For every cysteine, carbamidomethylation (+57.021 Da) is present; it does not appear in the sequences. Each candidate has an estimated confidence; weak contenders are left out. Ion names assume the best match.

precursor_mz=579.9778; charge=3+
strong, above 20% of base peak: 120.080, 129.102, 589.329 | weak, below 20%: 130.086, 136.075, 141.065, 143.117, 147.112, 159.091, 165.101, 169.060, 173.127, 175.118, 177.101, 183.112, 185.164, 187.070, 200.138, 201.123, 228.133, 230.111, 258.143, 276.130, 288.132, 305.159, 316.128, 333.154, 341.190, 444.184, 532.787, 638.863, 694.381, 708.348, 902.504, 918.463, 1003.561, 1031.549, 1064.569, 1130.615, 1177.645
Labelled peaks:
ion	m/z
immonium F	120.080
y1-H2O	129.102
y1-NH3	130.086
y1	147.112
b2-H2O	169.060
int(LS-CO)	173.127
int(LS-H2O)	183.112
b2	187.070
int(QV-CO)	200.138
int(LS)	201.123
int(QV)	228.133
y2-H2O	258.143
int(FQ)	276.130
b3-H2O	316.128
int(GFQ)	333.154
b4-H2O	444.184
y9(2+)	532.787
y10(2+)	589.329
y11(2+)	638.863
y12-NH3(2+)	694.381
y6	708.348
y9	1064.569
y10	1177.645
Candidates, best first:
1. EGFQVLSIRPTSFEK [0.90]
Formula: C79H124N20O24
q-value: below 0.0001
From protein: Electron transfer flavoprotein subunit alpha (PHATRDRAFT_12373, B7FZ93)
Order taken from the database: E1-G2, F3-Q4, S7-R9, P10-E14

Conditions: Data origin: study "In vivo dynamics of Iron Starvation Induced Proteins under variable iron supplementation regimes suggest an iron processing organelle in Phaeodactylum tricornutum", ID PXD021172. Biological source: Phaeodactylum tricornutum. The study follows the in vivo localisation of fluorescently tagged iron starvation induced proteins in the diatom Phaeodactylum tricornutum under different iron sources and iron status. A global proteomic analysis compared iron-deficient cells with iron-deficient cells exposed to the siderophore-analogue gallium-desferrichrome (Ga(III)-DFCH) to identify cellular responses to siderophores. The sample: material: cells. The proteins were cleaved with trypsin. Mass spectrometer: Q Exactive Plus.